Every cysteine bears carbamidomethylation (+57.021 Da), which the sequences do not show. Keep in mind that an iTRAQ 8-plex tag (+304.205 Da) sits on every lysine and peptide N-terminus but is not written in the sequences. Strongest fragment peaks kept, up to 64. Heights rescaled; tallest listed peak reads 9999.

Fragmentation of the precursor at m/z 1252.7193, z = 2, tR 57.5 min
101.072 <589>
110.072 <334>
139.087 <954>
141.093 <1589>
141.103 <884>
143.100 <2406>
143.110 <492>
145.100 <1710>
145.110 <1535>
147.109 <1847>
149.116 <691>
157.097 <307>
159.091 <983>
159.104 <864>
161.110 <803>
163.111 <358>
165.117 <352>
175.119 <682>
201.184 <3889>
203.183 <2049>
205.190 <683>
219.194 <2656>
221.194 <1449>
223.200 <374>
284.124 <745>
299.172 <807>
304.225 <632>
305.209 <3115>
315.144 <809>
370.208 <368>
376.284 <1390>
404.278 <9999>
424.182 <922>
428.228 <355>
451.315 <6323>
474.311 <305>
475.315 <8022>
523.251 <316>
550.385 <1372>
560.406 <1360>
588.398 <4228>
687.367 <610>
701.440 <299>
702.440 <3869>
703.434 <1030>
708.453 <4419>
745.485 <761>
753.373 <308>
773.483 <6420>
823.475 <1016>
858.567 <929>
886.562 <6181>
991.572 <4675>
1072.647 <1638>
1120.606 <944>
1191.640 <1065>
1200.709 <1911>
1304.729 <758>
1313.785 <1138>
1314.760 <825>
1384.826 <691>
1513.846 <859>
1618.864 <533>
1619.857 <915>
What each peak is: 101.07 imm. Q, 159.09 imm. W, 284.12 internal PAD, 299.17 internal AIN, 305.21 whole tag, 315.14 internal WQ, 370.21 internal AINA, 376.28 a1+, 404.28 b1+, 428.23 internal IWQ, 451.32 y1+, 475.32 b2+, 550.39 y2+, 560.41 a3+, 588.40 b3+, 702.44 b4+, 708.45 y4+, 745.49 a5+, 773.48 b5+, 823.48 y5+, 858.57 a6+, 886.56 b6+, 991.57 y7+, 1072.65 b7+, 1120.61 y8+, 1191.64 y9+, 1200.71 b8+, 1304.73 y10+, 1313.79 b9+, 1384.83 b10+, 1513.85 b11+, 1618.86 y12+, 1619.86 y12+ 13C
Putative peptide: VAINAIWQLAEPADGTVK
Conf.: high
Modifications: only the fixed ones | Chemical formula: C100[13C]14H186N28[15N]2O32 | Theoretical neutral mass: 2503.4260 Da | Share of listed intensity explained: 71% | Backbone bonds with an ion: 15 of 17 | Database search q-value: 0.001 | Protein match: argininosuccinate synthase (PCOR1329_LOCUS53899, A0ABN9V2U3)

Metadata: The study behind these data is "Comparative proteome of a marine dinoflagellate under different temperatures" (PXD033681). Sample from Prorocentrum donghaiense. The sample was digested using trypsin. The mass spectrometer used was Q Exactive, with HCD as the fragmentation method.